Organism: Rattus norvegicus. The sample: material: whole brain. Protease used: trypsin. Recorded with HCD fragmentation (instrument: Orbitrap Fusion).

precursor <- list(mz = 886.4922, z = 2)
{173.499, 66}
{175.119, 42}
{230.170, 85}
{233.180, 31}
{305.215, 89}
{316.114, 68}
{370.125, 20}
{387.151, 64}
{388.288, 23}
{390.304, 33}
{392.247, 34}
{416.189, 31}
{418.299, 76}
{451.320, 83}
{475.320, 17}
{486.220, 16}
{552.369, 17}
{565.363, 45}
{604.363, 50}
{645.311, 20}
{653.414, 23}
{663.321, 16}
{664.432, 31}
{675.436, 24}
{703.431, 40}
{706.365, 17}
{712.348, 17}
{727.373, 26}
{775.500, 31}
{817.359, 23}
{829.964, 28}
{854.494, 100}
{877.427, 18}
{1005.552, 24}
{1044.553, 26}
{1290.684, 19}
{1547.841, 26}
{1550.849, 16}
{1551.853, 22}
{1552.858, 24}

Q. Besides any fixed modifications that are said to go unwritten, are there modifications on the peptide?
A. Yes, the peptide carries a TMTpro tag on the N-terminus, oxidation on M5 and a TMTpro tag on K10.

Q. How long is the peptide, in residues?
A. The peptide has 10 residues.

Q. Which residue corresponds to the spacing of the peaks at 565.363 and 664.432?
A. With a residue mass of 99.068, valine (V) matches the gap of 99.069.

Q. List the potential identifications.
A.
* [TMTpro]-LGEVM[Oxidation]EEVNK[TMTpro] (99%)

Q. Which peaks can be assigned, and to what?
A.
305.22,intact tag
390.30,a1
418.30,b1
451.32,y1
475.32,b2
565.36,y2
604.36,b3
664.43,y3
675.44,a4
703.43,b4
854.49,precursor-64(2+)
1005.55,y6-64
1044.55,b7-64
1290.68,y9-64